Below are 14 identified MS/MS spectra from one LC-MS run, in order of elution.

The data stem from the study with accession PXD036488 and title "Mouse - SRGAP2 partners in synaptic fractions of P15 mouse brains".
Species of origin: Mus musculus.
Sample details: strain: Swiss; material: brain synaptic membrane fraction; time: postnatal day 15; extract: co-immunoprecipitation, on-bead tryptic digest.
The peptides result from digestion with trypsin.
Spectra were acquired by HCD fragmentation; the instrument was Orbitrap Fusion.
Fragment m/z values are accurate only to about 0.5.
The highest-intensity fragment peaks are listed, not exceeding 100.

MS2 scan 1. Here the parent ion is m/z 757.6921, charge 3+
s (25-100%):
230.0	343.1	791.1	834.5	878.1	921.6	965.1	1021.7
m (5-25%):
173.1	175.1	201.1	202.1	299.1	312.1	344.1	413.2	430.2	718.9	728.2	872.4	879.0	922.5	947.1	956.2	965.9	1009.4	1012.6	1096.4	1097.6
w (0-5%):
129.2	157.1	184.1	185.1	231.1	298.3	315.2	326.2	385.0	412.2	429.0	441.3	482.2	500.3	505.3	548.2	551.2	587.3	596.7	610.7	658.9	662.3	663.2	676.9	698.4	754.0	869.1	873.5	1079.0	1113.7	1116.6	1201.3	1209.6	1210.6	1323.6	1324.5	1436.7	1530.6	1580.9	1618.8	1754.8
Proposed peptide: NDLSSSSGSLNLSHGSSSLEHR
Estimated confidence: very high, 99%
Chemical formula: C90H147N31O38 | Intensity explained: 79% | From protein: Rho guanine nucleotide exchange factor 10 (Arhgef10, Q8C033)
Annotation:
965.1 y19++
921.6 y18++
230.0 b2
343.1 b3
834.5 y16++
878.1 y17++
1021.7 y20++
791.1 y15++
956.2 y19-H2O++
1096.4 y10
872.4 y8
202.1 a2
1009.4 y9
312.1 y2
175.1 y1
430.2 b4
1097.6 y10 iso1
718.9 y13++
728.2 y6
1012.6 y20-H2O++
326.2 b3-NH3
412.2 b4-H2O
873.5 y8 iso1
315.2 a3
1079.0 y21++
1209.6 y11
662.3 y12++
1323.6 y12
441.3 y3
1210.6 y11 iso1
505.3 y9++
1324.5 y12 iso1
1436.7 y13
1580.9 y15
1754.8 y17

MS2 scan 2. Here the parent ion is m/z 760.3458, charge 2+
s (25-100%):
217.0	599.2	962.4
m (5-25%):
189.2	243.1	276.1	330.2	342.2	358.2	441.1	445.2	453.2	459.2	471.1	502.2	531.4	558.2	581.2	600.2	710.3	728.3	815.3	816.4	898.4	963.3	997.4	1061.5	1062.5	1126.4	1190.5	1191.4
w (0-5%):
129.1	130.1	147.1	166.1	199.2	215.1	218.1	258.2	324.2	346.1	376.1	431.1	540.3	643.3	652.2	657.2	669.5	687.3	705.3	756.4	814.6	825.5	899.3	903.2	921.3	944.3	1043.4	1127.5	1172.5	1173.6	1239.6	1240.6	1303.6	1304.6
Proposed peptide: SEIEVM[Oxidation]SEPPEEK
Estimated confidence: very high, 99%
Chemical formula: C63H102N14O27S | Intensity explained: 80% | From protein: SLIT-ROBO Rho GTPase-activating protein 2 (Srgap2, Q91Z67)
Annotation:
599.2 y5
217.0 b2
962.4 y8
600.2 y5 iso1
1061.5 y9
815.3 y7
459.2 b4
1190.5 y10
330.2 b3
189.2 a2
502.2 y4
963.3 y8 iso1
816.4 y7 iso1
1062.5 y9 iso1
1191.4 y10 iso1
728.3 y6
558.2 b5
581.2 y5-H2O
276.1 y2
710.3 y6-H2O
441.1 b4-H2O
531.4 y9++
431.1 a4
1303.6 y11
540.3 b5-H2O
147.1 y1
258.2 y2-H2O
1172.5 y10-H2O
687.3 b6-H2O
944.3 y8-H2O
1304.6 y11 iso1
129.1 y1-H2O
705.3 b6
652.2 y11++
921.3 b8
903.2 b8-H2O
1173.6 y10-H2O iso1
1043.4 y9-H2O

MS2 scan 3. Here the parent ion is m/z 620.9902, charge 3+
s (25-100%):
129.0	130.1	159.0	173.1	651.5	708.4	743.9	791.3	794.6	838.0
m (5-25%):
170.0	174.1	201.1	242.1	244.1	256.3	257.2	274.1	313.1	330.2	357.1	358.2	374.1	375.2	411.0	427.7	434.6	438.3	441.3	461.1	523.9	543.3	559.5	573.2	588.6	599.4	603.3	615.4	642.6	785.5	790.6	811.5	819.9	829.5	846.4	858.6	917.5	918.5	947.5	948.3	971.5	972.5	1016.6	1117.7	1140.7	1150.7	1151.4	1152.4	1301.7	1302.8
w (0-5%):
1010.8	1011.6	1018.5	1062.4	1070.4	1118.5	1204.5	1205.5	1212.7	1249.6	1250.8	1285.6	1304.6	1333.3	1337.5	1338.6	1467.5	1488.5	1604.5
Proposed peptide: WSTANPSTVAGRVSVGGSK
Estimated confidence: very high, 99%
Chemical formula: C79H129N25O27 | Intensity explained: 53% | From protein: CLIP-associating protein 2 (Clasp2, Q8BRT1)
Annotation:
651.5 y14++
159.0 immonium W
794.6 y17++
838.0 y18++
708.4 y15++
743.9 y16++
130.1 y1-NH3
129.0 y1-H2O
1301.7 y14
274.1 b2 or y3-NH3
357.1 b3-H2O
603.3 y13++
846.4 y9
917.5 y10
330.2 y4-H2O
1117.7 y12
559.5 y12++
434.6 y14+++
543.3 b5-NH3
1016.6 y11
918.5 y10 iso1
1302.8 y14 iso1
1118.5 y12 iso1
1204.5 y13
1205.5 y13 iso1

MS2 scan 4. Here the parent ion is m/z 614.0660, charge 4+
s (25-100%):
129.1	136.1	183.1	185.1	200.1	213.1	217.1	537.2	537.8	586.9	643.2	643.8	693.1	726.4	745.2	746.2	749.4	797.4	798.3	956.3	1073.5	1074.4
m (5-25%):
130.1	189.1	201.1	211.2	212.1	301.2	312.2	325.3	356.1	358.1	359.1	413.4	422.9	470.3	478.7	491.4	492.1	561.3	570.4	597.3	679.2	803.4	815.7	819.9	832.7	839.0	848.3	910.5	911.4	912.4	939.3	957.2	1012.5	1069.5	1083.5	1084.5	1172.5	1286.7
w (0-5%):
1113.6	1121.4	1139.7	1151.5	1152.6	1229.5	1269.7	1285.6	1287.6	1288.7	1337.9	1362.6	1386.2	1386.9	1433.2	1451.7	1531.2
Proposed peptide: SENKGNDPNIVIVPKDGTGWANK
Estimated confidence: high, 90%
Chemical formula: C106H169N31O36 | Intensity explained: 46% | From protein: Protein PRRC2B (Prrc2b, Q7TPM1)
Annotation:
537.2 y10++
693.1 y13++
1073.5 y10
586.9 y11++
129.1 y1-H2O
956.3 b9
1074.4 y10 iso1
745.2 b7
643.8 y12++
749.4 y14++
217.1 b2
957.2 b9 iso1
570.4 y16+++
478.7 b9++
189.1 a2
848.3 y8
912.4 y17++
803.4 b15++
939.3 b9-NH3
1172.5 y11
1069.5 b10
1285.6 y12
1151.5 b11-NH3
1152.6 b11-NH3 iso1
1362.6 b13-H2O

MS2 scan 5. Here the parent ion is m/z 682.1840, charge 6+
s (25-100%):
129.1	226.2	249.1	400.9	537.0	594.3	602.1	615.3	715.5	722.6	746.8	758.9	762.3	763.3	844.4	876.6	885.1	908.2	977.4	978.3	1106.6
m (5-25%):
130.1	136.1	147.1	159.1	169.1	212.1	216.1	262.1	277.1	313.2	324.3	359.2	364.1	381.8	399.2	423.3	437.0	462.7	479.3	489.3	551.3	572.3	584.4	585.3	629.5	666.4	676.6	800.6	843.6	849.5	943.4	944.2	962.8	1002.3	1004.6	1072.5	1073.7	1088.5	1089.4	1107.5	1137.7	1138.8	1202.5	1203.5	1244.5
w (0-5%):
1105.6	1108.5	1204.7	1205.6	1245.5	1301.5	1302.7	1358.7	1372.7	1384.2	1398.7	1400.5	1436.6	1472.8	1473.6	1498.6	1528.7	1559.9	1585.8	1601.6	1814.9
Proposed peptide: KDVNDTASFKPPEVASKPPGASLAGPKPVPQSQFSEHDK
Estimated confidence: very high, 99%
Chemical formula: C181H283N49O59 | Intensity explained: 49% | From protein: Tight junction protein 1 (Tjp1, P39447)
Annotation:
129.1 y1-H2O
758.9 y22+++
762.3 y6
978.3 b9
615.3 y5
977.4 y8
908.2 b17++
715.5 b13++
1106.6 b10
876.6 y16++
844.4 b16++
602.1 y10++ or b11++
800.6 b15++
489.3 y8++
1202.5 y10
216.1 a2
399.2 y3
962.8 y28+++ or b29+++
381.8 y6++
572.3 b5
1107.5 b10 iso1
147.1 y1
1089.4 b10-NH3 or y21++
262.1 y2
1137.7 y22++
1088.5 b10-H2O
1105.6 y9
1398.7 y12
1301.5 y11
1528.7 b14
1814.9 b17

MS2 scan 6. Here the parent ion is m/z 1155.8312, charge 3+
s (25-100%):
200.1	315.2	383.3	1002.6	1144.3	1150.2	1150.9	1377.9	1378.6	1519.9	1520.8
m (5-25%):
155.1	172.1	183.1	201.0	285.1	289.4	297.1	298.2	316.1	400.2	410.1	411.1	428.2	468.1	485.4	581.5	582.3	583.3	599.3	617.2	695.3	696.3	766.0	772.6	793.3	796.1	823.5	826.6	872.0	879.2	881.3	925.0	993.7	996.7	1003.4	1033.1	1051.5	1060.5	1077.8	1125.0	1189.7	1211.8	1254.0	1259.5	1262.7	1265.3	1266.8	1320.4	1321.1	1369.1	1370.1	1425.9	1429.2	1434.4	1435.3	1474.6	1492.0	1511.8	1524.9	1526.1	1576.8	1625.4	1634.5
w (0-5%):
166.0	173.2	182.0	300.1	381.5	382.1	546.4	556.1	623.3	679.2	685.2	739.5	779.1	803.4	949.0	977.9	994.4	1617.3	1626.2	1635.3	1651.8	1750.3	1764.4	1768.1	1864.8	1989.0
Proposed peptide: QADIGNLDDFEEDNEDDDENRVNQEEKAAK
Estimated confidence: very high, 99%
Chemical formula: C139H213N41O63 | Intensity explained: 44% | From protein: EH domain-binding protein 1 (Ehbp1, Q69ZW3)
Annotation:
1150.2 parent-H2O+++
1377.9 y23++
1519.9 y26++
315.2 b3
200.1 b2
1002.6 y17++
1434.4 y24++
1320.4 y22++
1262.7 y21++
695.3 b7-NH3
400.2 y4-NH3 or a4
172.1 a2
411.1 b4-NH3
297.1 b3-H2O
428.2 b4
582.3 b6-NH3
468.1 b5-NH3
823.5 y14++
696.3 b7-NH3 iso1
881.3 y15++
183.1 b2-NH3
485.4 b5
872.0 y15-H2O++
289.4 y3
599.3 b6
766.0 y13++
803.4 y7
546.4 y5
182.0 b2-H2O

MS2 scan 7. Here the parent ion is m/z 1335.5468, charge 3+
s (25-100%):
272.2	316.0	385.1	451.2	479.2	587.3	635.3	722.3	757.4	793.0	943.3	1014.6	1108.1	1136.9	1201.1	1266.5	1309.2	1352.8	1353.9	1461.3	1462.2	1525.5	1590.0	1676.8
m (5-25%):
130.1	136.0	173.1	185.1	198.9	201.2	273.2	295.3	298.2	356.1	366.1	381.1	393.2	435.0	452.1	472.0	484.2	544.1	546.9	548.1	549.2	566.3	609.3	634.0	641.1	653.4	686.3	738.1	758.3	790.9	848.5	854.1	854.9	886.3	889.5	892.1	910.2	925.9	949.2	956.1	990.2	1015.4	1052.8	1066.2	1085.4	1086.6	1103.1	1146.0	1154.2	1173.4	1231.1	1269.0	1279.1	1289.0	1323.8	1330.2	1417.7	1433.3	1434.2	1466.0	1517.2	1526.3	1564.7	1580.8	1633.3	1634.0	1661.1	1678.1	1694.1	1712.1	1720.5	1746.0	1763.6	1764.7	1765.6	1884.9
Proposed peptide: VTDYSSSSEESESSEEEEEDGESETHDGTVAVSDIPR
Estimated confidence: very high, 99%
Chemical formula: C159H242N42O79 | Intensity explained: 47% | From protein: Traf2 and NCK-interacting protein kinase (Tnik, P83510)
Annotation:
1352.8 y25++
385.1 y3
757.4 y7
943.3 y18++
587.3 y5
316.0 b3
272.2 y2
1136.9 y21++
1676.8 y31++
479.2 b4
1309.2 y24++
1201.1 y22++
635.3 b6-H2O
451.2 a4
1590.0 y29++
1266.5 y12
1525.5 y28++
722.3 b7-H2O
1014.6 y10
201.2 b2
298.2 b3-H2O
758.3 y7 iso1
136.0 immonium Y
173.1 a2
1085.4 b10
653.4 b6
686.3 y6
1633.3 y30++
566.3 b5
1269.0 y35+++
634.0 y12++
1720.5 y32++
1763.6 y33++
1884.9 y18

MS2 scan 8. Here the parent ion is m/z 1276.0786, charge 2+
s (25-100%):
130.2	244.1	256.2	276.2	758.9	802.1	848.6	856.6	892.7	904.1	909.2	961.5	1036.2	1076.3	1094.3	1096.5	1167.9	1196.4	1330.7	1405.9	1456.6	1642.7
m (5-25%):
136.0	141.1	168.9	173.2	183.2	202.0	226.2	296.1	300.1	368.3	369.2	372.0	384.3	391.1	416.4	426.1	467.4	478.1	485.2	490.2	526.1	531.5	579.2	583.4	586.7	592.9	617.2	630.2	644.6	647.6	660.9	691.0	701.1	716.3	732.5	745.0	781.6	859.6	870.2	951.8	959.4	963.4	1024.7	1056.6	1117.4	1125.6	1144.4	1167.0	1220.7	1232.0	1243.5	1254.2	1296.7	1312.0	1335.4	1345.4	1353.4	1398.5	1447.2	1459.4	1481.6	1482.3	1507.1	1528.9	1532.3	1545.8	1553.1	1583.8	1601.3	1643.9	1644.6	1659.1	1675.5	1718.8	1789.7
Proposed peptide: AGPGTTYNFPQSPSANEMTNNQPK
Estimated confidence: very high, 99%
Chemical formula: C108H163N31O39S | Intensity explained: 25% | From protein: Melanoma-associated antigen D1 (Maged1, Q9QYH6)
Annotation:
1642.7 y15
1330.7 y12
909.2 b9
244.1 y2
1405.9 b14
961.5 y8
130.2 y1-NH3
630.2 b7-H2O
136.0 immonium Y
226.2 b3
1117.4 b11-NH3
467.4 b6-H2O
1643.9 y15 iso1
384.3 b5
485.2 b6
1545.8 y14
372.0 y3
1789.7 y16

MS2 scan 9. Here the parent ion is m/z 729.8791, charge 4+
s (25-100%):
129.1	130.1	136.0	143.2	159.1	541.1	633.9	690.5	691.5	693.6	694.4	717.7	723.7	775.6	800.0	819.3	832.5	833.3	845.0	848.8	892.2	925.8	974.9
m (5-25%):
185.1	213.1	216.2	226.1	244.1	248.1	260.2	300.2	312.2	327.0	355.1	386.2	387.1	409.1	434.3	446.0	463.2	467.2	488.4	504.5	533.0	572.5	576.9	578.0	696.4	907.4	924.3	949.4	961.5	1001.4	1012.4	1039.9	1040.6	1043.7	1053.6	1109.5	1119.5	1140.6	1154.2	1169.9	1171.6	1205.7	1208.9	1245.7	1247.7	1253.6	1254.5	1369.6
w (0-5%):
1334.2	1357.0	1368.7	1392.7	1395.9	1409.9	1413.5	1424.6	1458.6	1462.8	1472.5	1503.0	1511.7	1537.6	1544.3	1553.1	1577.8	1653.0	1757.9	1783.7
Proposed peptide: AATEEENSHGQVNGILNAPSLGSPIRVR
Estimated confidence: very high, 99%
Chemical formula: C122H202N40O43 | Intensity explained: 30% | From protein: Tau-tubulin kinase 2 (Ttbk2, Q3UVR3)
Annotation:
925.8 y26+++
633.9 y12++
690.5 y13++
892.2 y25+++
832.5 b8 or y16++
775.6 y15++
974.9 y19++
143.2 b2
576.9 y11++
244.1 b3
949.4 y27+++
216.2 a3
226.1 b3-H2O
1001.4 b20-H2O++
1253.6 b12
1537.6 b15
1424.6 b14

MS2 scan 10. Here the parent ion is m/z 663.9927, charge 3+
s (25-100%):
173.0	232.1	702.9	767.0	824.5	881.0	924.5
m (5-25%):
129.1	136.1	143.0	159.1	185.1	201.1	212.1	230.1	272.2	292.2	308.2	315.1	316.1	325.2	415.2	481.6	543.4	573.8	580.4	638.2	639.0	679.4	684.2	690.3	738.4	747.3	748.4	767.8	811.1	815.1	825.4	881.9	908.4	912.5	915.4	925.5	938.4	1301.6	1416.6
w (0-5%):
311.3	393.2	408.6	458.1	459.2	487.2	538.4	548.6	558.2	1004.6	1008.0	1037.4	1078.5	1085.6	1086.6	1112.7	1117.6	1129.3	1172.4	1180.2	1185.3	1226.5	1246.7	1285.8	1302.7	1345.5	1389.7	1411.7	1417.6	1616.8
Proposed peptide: AASLDGAEEALWTTRADGR
Estimated confidence: very high, 99%
Chemical formula: C83H132N26O31 | Intensity explained: 55% | From protein: Long-chain-fatty-acid--CoA ligase ACSBG1 (Acsbg1, Q99PU5)
Annotation:
824.5 y15++
767.0 y14++
924.5 y17++
702.9 y12++
881.0 y16++
232.1 y2
908.4 b18++
230.1 b3
143.0 b2
638.2 y11++
573.8 y10++
159.1 immonium W
212.1 b3-H2O
325.2 b4-H2O
915.4 b10
738.4 y13++
315.1 a4
1416.6 b14
558.2 a7
538.4 y9++
1417.6 b14 iso1

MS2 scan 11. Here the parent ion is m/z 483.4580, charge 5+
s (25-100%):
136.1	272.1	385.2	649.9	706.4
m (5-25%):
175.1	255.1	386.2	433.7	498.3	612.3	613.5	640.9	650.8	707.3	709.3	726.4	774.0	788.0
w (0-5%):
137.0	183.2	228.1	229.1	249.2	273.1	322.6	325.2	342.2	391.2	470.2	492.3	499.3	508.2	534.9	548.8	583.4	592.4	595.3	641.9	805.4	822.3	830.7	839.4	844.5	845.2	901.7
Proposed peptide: RESRDHTTLSDIYLNNIIPR
Estimated confidence: very high, 99%
Chemical formula: C103H169N33O34 | Intensity explained: 79% | From protein: SLIT-ROBO Rho GTPase-activating protein 2 (Srgap2, Q91Z67)
Annotation:
649.9 b11++
136.1 immonium Y
706.4 b12++
385.2 y3
272.1 y2
788.0 b13++
175.1 y1
498.3 y4
726.4 y6
612.3 y5
640.9 b11-H2O++
255.1 y2-NH3
386.2 y3 iso1
492.3 b8++
322.6 b5++
548.8 b9++
901.7 b15++
844.5 b14++
391.2 b6++
499.3 y4 iso1
839.4 y7
592.4 b10++

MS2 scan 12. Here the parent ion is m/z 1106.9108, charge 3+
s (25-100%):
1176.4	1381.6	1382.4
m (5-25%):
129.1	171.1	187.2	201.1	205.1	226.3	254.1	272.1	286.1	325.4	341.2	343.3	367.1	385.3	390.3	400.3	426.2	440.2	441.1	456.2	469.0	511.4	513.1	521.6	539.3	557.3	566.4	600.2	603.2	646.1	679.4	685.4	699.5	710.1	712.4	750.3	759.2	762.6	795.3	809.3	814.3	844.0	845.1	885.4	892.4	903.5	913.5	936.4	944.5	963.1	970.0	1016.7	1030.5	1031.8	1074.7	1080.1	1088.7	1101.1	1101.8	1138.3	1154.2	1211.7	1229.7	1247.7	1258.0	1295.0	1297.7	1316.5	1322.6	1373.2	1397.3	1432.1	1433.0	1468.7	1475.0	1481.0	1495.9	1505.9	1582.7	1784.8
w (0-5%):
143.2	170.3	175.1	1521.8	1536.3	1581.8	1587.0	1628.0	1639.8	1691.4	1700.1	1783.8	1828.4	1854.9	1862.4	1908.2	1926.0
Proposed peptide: AVTIATPATAAPAAVSAATTTSAQEEPAAAPEPRK
Estimated confidence: very high, 99%
Chemical formula: C142H236N40O51 | Intensity explained: 37% | From protein: Serine/arginine repetitive matrix protein 1 (Srrm1, Q52KI8)
Annotation:
1381.6 y29++
1176.4 y24++
1211.7 y25++
539.3 b6-H2O
272.1 b3
400.3 y3
1432.1 y30++
557.3 b6
367.1 b4-H2O
1297.7 y27++
936.4 y9
286.1 y2-NH3
1016.7 y32+++
171.1 b2
1101.1 parent-H2O+++
1322.6 y12
456.2 b5
750.3 y7-H2O
385.3 b4
129.1 y1-H2O
469.0 y9++
1481.0 y14
679.4 y6-H2O
511.4 y4-H2O
892.4 y17++
254.1 b3-H2O
1587.0 b34++
1783.8 y17
1854.9 y18
1581.8 y15

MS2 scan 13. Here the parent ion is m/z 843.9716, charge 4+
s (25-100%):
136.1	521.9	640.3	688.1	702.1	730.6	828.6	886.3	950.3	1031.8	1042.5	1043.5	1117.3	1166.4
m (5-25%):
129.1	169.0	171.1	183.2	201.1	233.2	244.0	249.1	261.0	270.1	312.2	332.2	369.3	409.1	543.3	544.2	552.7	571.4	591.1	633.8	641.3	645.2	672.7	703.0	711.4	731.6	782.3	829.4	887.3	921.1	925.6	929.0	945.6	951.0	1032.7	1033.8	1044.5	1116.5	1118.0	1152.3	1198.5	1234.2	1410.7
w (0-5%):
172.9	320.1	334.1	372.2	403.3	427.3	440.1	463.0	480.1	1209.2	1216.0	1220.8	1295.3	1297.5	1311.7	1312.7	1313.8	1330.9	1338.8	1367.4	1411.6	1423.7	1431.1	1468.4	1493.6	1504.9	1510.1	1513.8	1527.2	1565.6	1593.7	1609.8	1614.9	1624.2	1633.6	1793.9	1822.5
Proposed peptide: LRGARVPLPSEILGPVDQYLGVPYAAPPIGEK
Estimated confidence: very high, 99%
Chemical formula: C156H250N40O43 | Intensity explained: 64%
Annotation:
1042.5 y10
950.3 b18++
1043.5 y10 iso1
1166.4 b22++
640.3 y6
886.3 b17++
702.1 b13++
521.9 y10++
828.6 b16++
136.1 immonium Y
1031.8 b19++
730.6 b14++
688.1 b19+++
1116.5 b21++
1198.5 y12
782.3 y8
641.3 y6 iso1
591.1 b17+++
543.3 y5
645.2 b12++
711.4 y7
633.8 b18+++
129.1 y1-H2O
552.7 b16+++
945.6 y9
270.1 b2
571.4 y11++
1367.4 b26++
1311.7 y13
1312.7 y13 iso1

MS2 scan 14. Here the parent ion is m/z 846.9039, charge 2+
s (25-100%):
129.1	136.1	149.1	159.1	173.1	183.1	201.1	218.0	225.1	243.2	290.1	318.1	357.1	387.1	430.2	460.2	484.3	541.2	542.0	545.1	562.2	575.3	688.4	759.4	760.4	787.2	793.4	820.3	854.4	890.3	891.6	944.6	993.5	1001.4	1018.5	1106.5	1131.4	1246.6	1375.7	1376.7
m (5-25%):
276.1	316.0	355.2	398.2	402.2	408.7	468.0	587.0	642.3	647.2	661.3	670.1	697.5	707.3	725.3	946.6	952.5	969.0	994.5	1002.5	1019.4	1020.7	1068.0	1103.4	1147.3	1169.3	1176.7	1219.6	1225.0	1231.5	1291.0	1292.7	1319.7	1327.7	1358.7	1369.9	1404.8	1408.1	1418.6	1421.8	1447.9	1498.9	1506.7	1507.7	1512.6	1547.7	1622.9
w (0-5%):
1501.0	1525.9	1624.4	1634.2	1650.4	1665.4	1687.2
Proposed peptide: WMEDIQMAIDLAEK
Estimated confidence: very high, 99%
Chemical formula: C74H117N17O24S2 | Intensity explained: 35% | From protein: FERM, ARHGEF and pleckstrin domain-containing protein 1 (Farp1, F8VPU2)
Annotation:
1375.7 y12
890.3 y8
759.4 y7
290.1 a2
1018.5 y9
688.4 y6
1246.6 y11
575.3 y5
129.1 y1-H2O
318.1 b2
562.2 b4
760.4 y7 iso1
1131.4 y10
460.2 y4
1376.7 y12 iso1
276.1 y2
1019.4 y9 iso1
647.2 a5
1358.7 y12-NH3
1506.7 y13
1507.7 y13 iso1